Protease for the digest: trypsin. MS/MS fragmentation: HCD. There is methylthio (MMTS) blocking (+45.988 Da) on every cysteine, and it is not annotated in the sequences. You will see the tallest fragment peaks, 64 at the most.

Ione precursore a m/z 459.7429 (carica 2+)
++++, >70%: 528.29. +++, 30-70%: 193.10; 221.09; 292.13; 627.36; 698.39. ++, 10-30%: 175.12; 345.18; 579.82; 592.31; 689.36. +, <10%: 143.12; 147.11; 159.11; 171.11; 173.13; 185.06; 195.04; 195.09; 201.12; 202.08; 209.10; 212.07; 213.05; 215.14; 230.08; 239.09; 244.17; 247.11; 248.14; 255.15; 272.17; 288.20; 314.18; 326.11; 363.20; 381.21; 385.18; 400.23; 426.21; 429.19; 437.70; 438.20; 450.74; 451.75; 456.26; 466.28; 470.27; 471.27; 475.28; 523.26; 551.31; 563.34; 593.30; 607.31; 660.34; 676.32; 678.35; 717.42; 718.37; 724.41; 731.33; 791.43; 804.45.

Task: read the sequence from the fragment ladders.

Charge 2+ and m/z 459.7429 put the neutral mass of the precursor at 917.471 Da.

y ladder, read from the C-terminal end, beginning with water plus a proton (19.018):
y1 175.12: +156.10 = R
y2 272.17: +97.05 = P
y3 400.23: +128.06 = Q
y4 471.27: +71.04 = A
y5 528.29: +57.02 = G
y6 627.36: +99.07 = V
y7 698.39: +71.03 = A
MH+ minus the last y ion: 220.09 = a gap (could be G + Y, in either order)

From a start of one proton (1.007), the b ions read from the N-terminal end:
b2 221.09: +220.08 = a gap (could be G + Y, in either order)
b3 292.13: +71.04 = A

That gives <220.08>AVGAQPR; these steps do not settle the rest.

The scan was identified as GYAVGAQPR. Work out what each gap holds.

220.08 = GY (calculated 220.085)
Total: 917.472 Da calculated, 917.471 Da from the precursor.

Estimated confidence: 0.99
Ions assigned:
- AV-CO internal, 143.12
- AV internal, 171.11
- y1+, 175.12
- a2+, 193.10
- b2+, 221.09
- y2-NH3+, 255.15
- y2+, 272.17
- b3+, 292.13
- y6++, 314.18
- y3+, 400.23
- prec-H2O++, 450.74
- y4+, 471.27
- y5+, 528.29
- y6+, 627.36
- y7+, 698.39